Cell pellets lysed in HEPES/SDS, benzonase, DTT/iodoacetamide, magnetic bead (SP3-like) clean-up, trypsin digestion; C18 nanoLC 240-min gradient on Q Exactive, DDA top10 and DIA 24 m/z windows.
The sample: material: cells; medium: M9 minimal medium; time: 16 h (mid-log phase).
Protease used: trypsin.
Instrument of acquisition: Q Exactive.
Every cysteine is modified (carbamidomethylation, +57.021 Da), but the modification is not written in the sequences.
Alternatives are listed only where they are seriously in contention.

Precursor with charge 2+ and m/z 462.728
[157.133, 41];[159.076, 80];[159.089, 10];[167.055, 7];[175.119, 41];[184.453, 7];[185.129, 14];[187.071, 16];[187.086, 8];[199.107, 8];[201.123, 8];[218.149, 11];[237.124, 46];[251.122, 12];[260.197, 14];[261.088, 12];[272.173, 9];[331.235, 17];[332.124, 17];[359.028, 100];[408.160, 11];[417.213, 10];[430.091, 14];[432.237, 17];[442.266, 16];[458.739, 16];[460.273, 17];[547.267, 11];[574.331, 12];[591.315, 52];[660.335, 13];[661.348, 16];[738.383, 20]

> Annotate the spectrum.
159.076	a2
187.071	b2
260.197	y2
331.235	y3
332.124	MEA internal
408.160	FME internal
442.266	y4-H2O
460.273	y4
591.315	y5
738.383	y6

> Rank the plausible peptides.
DAFMEALK
ID confidence: 99%

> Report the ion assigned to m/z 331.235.
The peak at m/z 331.235 comes from y3, that is, the last 3 residues (ALK), charge 1+.

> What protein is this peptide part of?
UDP-4-amino-4-deoxy-L-arabinose--oxoglutarate aminotransferase (arnB, Q9HY65), residues 308 to 315.

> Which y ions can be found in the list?
y2, y3, y4, y5 and y6.